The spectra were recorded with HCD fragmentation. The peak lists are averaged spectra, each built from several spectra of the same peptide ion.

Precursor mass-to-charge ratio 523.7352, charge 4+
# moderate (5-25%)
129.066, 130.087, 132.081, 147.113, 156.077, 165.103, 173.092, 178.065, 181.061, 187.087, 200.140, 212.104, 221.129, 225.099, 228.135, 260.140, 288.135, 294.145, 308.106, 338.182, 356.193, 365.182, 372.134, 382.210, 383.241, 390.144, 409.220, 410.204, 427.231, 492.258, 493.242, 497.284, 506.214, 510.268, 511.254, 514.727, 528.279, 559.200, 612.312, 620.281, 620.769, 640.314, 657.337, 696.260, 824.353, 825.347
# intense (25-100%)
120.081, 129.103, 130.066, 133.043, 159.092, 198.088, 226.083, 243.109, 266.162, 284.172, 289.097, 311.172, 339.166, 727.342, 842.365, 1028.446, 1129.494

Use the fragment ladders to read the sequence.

The neutral mass calculated from the precursor m/z 523.7352 and charge 4+ is 2090.912 Da.

y ladder (C-terminus first), start = water + proton (19.018):
y1 147.113: +128.095 = K
y2 284.172: +137.059 = H
y3 383.241: +99.069 = V
y4 497.284: +114.043 = N
y5 612.312: +115.028 = D
y6 727.342: +115.030 = D
y7 842.365: +115.023 = D
y8 1028.446: +186.081 = W
y9 1129.494: +101.048 = T
Interval from the last y ion to the full peptide (MH+): 962.42 = a gap (residues unknown)

The b-ion series, read from the N-terminus, with a start of 1.007 (one proton):
b2 243.109: +242.102 = tentatively N + Q, order unknown
b3 356.193: +113.084 = L/I
b4 427.231: +71.038 = A
b5 528.279: +101.048 = T

Between the cleavages of b 528.279 and y 1129.494, by the precursor mass: 435.15 = a gap (residues unknown)

So far the sequence reads (242.102 Da)LAT(435.15 Da)TWDDDNVHK, with masses in place of the unread parts. L = Leu or Ile.

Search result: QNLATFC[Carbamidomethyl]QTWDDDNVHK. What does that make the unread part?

242.102: QN, 242.102 by calculation
435.15: FC[Carbamidomethyl]Q, 435.158 by calculation
Total: 2090.912 Da calculated, 2090.912 Da from the precursor.

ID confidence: confident
What each peak is: y1 147.113; y2 284.172; y3 383.241; y4 497.284; y5 612.312; y6 727.342; y7 842.365; y8 1028.446; y8^2 514.727; y9 1129.494; b2 243.109; b3 356.193; b4 427.231; b5 528.279; y1-H2O 129.103; y1-NH3 130.087; y2-H2O 266.162; y7-H2O 824.353; y7-NH3 825.347; y8-NH3^2 506.214; y10-H2O^2 620.281; y10-NH3^2 620.769; b2-H2O 225.099; b2-NH3 226.083; b3-H2O 338.182; b3-NH3 339.166; b4-H2O 409.220; b4-NH3 410.204; b5-H2O 510.268; b5-NH3 511.254; b6-H2O 657.337; int(AT) 173.092; int(NL-CO) 200.140; int(NL) 228.135; int(TW-CO) 260.140; int(TW) 288.135; int(C[Carbamidomethyl]Q) 289.097; int(FC[Carbamidomethyl]) 308.106; int(C[Carbamidomethyl]QT-H2O) 372.134; int(C[Carbamidomethyl]QT) 390.144; F immonium 120.081; C(cam) immonium 133.043; W immonium 159.092